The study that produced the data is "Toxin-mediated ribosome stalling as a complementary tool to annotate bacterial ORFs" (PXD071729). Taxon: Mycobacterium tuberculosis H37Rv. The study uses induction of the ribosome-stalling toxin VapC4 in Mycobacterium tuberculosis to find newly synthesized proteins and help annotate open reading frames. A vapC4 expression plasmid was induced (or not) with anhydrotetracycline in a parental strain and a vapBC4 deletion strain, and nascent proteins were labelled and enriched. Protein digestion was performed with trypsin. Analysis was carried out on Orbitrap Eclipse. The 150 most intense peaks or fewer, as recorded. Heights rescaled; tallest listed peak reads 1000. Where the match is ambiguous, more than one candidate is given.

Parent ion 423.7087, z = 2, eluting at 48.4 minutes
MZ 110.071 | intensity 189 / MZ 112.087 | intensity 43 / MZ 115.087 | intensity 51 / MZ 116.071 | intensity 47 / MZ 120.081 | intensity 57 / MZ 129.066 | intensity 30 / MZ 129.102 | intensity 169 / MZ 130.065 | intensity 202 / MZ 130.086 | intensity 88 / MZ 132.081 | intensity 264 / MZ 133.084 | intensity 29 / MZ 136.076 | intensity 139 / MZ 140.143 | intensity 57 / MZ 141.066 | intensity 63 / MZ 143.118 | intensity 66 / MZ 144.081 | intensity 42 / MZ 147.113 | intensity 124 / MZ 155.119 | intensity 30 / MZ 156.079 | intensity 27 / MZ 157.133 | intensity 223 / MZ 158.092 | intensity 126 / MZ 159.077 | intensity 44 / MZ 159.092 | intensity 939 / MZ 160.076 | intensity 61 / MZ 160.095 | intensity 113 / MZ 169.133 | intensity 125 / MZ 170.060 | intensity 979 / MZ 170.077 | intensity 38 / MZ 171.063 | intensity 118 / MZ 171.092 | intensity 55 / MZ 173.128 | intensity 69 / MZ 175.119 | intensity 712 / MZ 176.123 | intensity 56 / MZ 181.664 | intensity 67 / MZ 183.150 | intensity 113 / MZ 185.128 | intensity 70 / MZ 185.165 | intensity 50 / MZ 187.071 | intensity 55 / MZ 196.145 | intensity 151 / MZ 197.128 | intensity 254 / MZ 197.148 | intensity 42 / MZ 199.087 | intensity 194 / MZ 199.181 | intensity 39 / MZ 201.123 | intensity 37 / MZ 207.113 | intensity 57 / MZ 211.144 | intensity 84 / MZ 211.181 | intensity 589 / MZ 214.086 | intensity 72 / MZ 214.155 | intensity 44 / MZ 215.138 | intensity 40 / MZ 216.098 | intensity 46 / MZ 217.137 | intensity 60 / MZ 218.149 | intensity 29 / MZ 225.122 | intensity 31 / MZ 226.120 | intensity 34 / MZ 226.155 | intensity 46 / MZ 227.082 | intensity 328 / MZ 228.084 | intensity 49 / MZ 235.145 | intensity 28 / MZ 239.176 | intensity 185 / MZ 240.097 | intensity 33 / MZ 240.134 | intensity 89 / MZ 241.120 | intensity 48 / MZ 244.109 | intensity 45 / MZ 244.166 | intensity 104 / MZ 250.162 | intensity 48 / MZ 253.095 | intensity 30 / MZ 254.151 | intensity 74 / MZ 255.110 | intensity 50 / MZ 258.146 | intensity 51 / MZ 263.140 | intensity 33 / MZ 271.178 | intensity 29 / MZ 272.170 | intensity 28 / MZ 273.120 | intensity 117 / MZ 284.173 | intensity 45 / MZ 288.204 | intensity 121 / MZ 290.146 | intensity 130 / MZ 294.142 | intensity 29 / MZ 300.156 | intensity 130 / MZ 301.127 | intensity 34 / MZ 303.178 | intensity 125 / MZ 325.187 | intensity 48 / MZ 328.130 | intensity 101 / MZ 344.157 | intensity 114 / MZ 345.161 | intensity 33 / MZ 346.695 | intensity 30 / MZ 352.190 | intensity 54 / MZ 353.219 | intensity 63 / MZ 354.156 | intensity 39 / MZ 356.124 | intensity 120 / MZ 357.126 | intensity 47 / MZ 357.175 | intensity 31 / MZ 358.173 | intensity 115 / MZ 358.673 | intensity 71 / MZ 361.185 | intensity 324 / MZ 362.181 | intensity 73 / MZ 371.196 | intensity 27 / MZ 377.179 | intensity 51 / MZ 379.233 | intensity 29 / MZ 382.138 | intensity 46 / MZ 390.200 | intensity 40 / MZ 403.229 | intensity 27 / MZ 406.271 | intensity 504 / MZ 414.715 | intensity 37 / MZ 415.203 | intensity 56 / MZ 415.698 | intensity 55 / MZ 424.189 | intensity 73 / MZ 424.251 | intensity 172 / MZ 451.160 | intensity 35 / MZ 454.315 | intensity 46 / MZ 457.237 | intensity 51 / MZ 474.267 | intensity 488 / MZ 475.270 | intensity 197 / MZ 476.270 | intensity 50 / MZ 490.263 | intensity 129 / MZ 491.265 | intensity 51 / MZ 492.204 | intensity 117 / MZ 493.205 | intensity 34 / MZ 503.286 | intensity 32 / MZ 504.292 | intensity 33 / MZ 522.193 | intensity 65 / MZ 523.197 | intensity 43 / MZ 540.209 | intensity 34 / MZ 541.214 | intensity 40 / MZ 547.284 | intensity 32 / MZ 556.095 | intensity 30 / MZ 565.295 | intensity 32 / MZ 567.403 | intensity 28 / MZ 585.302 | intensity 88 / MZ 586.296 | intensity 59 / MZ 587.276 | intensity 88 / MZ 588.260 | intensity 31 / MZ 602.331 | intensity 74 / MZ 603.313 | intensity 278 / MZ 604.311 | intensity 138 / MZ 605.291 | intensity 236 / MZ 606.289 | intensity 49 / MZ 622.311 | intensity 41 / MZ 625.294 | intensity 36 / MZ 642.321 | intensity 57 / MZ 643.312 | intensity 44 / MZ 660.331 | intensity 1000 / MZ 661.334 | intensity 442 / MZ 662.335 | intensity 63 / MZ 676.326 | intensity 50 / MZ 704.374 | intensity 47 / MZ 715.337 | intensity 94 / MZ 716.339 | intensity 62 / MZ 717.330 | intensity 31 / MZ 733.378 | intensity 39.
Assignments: y6 (660.331); imm W (159.092); y1 (175.119); y4 (474.267); y6+i (661.334); y3 (361.185); y5 (603.313); y4+i (475.270); y5+i (604.311); int. GEL (300.156); y2 (290.146); y1-NH3 (158.092); y2-NH3 (273.120); y3-NH3 (344.157); imm W+i (160.095); y5-H2O (585.302); y6+2i (662.335); y6-H2O (642.321); y1+i (176.123); y4-NH3 (457.237); y4+2i (476.270); b2 (244.109); y6-NH3 (643.312); imm R-NH3 (112.087); y3-NH3+i (345.161); int. GELA (371.196)
Possible peptides:
#1 WGELADR (high, 99%)
Mods: none | Monoisotopic mass: 845.4032 Da | Precursor mass error: -0.4 ppm | Intensity explained: 35% | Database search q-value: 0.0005 | Protein match: Probable acyl-CoA dehydrogenase FadE8 (fadE8, I6X9J0) | Protein positions: 56-62 | Taxon: Mycobacterium tuberculosis | Measured neutral mass: 845.403 Da